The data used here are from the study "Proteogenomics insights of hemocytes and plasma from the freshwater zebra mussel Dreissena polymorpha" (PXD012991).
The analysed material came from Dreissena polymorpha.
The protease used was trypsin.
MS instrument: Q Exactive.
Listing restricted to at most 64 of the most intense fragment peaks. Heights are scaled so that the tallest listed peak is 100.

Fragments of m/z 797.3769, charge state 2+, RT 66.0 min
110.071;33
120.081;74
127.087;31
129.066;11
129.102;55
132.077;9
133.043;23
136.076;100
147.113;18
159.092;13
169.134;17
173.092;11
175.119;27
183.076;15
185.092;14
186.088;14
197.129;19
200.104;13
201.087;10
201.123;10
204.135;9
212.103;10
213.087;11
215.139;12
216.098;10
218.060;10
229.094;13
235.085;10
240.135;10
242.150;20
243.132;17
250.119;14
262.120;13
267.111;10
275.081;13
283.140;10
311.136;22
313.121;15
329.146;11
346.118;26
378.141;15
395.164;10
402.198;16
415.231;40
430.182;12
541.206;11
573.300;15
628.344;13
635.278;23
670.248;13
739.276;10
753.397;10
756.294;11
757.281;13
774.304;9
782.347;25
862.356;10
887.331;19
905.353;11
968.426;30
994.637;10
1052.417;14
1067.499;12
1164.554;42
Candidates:
  EAQTPVWFGC(cam)DVGK: 90%
Calculated monoisotopic mass: 1592.7293 Da | Mass error: +6.2 ppm | Explained intensity: 33% | Cleavages seen: 9 of 13 | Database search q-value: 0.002 | Precursor neutral mass: 1592.739 Da
Marked peaks: {"147.113": "y1", "204.135": "y2", "635.278": "y6", "782.347": "y7", "968.426": "y8", "1067.499": "y9", "1164.554": "y10", "201.087": "b2", "329.146": "b3", "129.102": "y1-18", "183.076": "b2-18", "311.136": "b3-18", "173.092": "a2", "120.081": "imm(F)", "133.043": "imm(C(cam))", "159.092": "imm(W)"}